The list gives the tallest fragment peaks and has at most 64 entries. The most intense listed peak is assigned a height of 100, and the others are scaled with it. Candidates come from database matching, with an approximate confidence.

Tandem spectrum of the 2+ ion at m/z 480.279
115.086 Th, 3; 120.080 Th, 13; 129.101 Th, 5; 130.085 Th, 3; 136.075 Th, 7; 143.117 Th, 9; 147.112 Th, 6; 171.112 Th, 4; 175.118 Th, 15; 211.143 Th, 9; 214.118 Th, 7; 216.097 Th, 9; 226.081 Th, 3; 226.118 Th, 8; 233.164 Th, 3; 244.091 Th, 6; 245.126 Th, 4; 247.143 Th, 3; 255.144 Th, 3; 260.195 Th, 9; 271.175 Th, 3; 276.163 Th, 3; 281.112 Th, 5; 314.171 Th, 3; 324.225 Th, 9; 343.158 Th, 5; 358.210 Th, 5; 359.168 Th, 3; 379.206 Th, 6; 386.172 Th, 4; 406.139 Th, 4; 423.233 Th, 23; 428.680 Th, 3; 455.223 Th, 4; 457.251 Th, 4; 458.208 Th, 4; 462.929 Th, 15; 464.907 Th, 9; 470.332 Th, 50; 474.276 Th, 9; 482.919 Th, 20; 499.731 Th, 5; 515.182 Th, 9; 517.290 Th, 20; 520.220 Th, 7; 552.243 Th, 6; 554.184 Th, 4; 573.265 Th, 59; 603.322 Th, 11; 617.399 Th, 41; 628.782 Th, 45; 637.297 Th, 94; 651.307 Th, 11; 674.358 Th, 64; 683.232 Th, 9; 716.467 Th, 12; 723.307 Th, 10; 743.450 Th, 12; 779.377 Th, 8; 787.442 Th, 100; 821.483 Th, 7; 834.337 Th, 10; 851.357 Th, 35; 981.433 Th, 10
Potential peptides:
1. NEVFPLLK (confidence 98%)
Bonds covered: 5 of 7; Observed mass: 958.543 Da; Order not fixed by the main ion series: N1-E2, P5-L6
Identified fragments:
115.086 Th, 3 unknown; 120.080 Th, 13 immonium F; 129.101 Th, 5 y1-H2O; 130.085 Th, 3 y1-NH3; 136.075 Th, 7 unknown; 143.117 Th, 9 unknown; 147.112 Th, 6 y1; 171.112 Th, 4 unknown; 175.118 Th, 15 unknown; 211.143 Th, 9 unknown; 214.118 Th, 7 unknown; 216.097 Th, 9 a2; 226.081 Th, 3 b2-H2O; 226.118 Th, 8 unknown; 233.164 Th, 3 unknown; 244.091 Th, 6 b2; 245.126 Th, 4 unknown; 247.143 Th, 3 unknown; 255.144 Th, 3 unknown; 260.195 Th, 9 y2; 271.175 Th, 3 unknown; 276.163 Th, 3 unknown; 281.112 Th, 5 unknown; 314.171 Th, 3 unknown; 324.225 Th, 9 unknown; 343.158 Th, 5 b3; 358.210 Th, 5 unknown; 359.168 Th, 3 unknown; 379.206 Th, 6 unknown; 386.172 Th, 4 unknown; 406.139 Th, 4 unknown; 423.233 Th, 23 unknown; 428.680 Th, 3 unknown; 455.223 Th, 4 unknown; 457.251 Th, 4 unknown; 458.208 Th, 4 unknown; 462.929 Th, 15 unknown; 464.907 Th, 9 unknown; 470.332 Th, 50 y4; 474.276 Th, 9 unknown; 482.919 Th, 20 unknown; 499.731 Th, 5 unknown; 515.182 Th, 9 unknown; 517.290 Th, 20 unknown; 520.220 Th, 7 unknown; 552.243 Th, 6 unknown; 554.184 Th, 4 unknown; 573.265 Th, 59 unknown; 603.322 Th, 11 unknown; 617.399 Th, 41 y5; 628.782 Th, 45 unknown; 637.297 Th, 94 unknown; 651.307 Th, 11 unknown; 674.358 Th, 64 unknown; 683.232 Th, 9 unknown; 716.467 Th, 12 y6; 723.307 Th, 10 unknown; 743.450 Th, 12 unknown; 779.377 Th, 8 unknown; 787.442 Th, 100 unknown; 821.483 Th, 7 unknown; 834.337 Th, 10 unknown; 851.357 Th, 35 unknown; 981.433 Th, 10 unknown

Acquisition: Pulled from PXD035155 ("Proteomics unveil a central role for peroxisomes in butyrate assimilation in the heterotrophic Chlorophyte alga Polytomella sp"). Source species: Polytomella sp. SAG 198.80. Conditions of this sample: strain: SAG 198.80; material: cells; medium: HAP medium with acetate (1 gC/L); time: exponential growth phase. Proteolysis: trypsin. Spectra were acquired on Q Exactive HF.